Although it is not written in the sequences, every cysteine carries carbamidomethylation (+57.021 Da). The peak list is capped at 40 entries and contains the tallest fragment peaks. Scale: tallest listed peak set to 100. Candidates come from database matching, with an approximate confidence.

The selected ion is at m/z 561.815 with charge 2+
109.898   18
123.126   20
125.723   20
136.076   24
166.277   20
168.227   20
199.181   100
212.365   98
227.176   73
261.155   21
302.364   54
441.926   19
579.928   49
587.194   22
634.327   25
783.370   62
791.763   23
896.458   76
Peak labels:
- 199.181: a2
- 896.458: y8
- 227.176: b2
- 783.370: y7
- 634.327: y6-H2O
- 136.076: imm. Y
- 261.155: y3
Top hit: ILIMEYVGGK - strong, 90%
PTMs: none; Monoisotopic mass: 1121.6155 Da; Matched intensity: 51%; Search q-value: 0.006; Protein: ABC1 family protein MCP2 (MCP2, Q06567); Position in protein: 295-304; Organism: Saccharomyces cerevisiae; Precursor neutral mass: 1121.615 Da; Order not fixed by the main ion series: M4-V7, G8-K10

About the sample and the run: Sample: Saccharomyces cerevisiae. Protein digestion was performed with trypsin. Spectra were acquired on Orbitrap Exploris 480.